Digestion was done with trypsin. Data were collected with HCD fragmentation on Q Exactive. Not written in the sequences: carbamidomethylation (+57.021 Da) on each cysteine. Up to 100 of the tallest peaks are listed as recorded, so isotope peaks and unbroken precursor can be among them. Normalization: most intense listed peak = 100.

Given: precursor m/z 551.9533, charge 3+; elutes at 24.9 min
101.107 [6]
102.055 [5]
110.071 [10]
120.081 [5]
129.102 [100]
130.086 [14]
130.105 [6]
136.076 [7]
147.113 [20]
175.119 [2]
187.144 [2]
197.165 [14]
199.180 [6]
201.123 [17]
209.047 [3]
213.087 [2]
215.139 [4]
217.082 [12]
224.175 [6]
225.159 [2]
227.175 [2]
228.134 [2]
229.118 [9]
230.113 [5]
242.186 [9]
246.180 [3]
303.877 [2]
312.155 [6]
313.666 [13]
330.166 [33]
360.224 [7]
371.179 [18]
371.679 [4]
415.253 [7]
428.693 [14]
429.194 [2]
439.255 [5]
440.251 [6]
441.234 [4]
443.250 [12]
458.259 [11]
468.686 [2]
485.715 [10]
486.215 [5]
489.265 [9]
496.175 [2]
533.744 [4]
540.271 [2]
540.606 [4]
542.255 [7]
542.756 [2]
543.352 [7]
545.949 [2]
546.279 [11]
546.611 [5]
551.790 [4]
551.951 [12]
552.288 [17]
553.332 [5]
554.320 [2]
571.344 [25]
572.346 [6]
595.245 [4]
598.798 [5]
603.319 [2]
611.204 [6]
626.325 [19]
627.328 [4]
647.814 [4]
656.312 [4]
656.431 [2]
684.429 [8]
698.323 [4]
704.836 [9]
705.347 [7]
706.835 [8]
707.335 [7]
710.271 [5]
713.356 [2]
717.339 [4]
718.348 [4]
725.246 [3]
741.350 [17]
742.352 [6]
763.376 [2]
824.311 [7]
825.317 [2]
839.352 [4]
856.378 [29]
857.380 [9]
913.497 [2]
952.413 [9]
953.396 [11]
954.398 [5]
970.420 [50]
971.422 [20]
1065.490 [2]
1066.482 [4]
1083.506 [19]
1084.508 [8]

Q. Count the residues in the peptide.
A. The peptide is 14 residues long.

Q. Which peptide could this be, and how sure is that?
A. KLTDIINN[+0.9840]DHENVK
Match confidence: 0.99
Close rivals: none close

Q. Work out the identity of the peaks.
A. 147.113 is y1 | 246.180 is y2 | 360.224 is y3 | 489.265 is y4 | 626.325 is y5 | 313.666 is y5²⁺ | 741.350 is y6 | 371.179 is y6²⁺ | 856.378 is y7 | 428.693 is y7²⁺ | 970.420 is y8 | 485.715 is y8²⁺ | 1083.506 is y9 | 542.255 is y9²⁺ | 598.798 is y10²⁺ | 656.312 is y11²⁺ | 706.835 is y12²⁺ | 763.376 is y13²⁺ | 242.186 is b2 | 458.259 is b4 | 571.344 is b5 | 684.429 is b6 | 913.497 is b8 | 647.814 is b11²⁺ | 704.836 is b12²⁺ | 129.102 is y1-H2O | 130.086 is y1-NH3 | 839.352 is y7-NH3 | 952.413 is y8-H2O | 953.396 is y8-NH3 | 1065.490 is y9-H2O | 1066.482 is y9-NH3 | 533.744 is y9-NH3²⁺ | 698.323 is y12-NH3²⁺ | 224.175 is b2-H2O | 225.159 is b2-NH3 | 440.251 is b4-H2O | 441.234 is b4-NH3 | 554.320 is b5-NH3 | 101.107 is a1 | 543.352 is a5 | 656.431 is a6 | 545.949 is parent-H2O³⁺ | 546.279 is parent-NH3³⁺ | 551.951 is parent³⁺ | 187.144 is int(LT-CO) | 199.180 is int(II-CO) | 201.123 is int(DI-CO) | 215.139 is int(LT) | 217.082 is int(TD) | 227.175 is int(II) | 228.134 is int(IN) | 229.118 is int(DI) | 312.155 is int(LTD-H2O) | 330.166 is int(LTD) | 443.250 is int(LTDI) | 496.175 is int(DHEN) | 102.055 is immonium E | 110.071 is immonium H | 130.105 is y1-H2O isotope | 371.679 is y6²⁺ isotope | 429.194 is y7²⁺ isotope | 486.215 is y8²⁺ isotope | 542.756 is y9²⁺ isotope | 546.611 is parent-NH3³⁺ isotope | 552.288 is parent³⁺ isotope | 572.346 is b5 isotope | 627.328 is y5 isotope | 707.335 is y12²⁺ isotope | 742.352 is y6 isotope | 857.380 is y7 isotope | 954.398 is y8-NH3 isotope | 971.422 is y8 isotope | 1084.508 is y9 isotope

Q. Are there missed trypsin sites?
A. missed=1; after K1.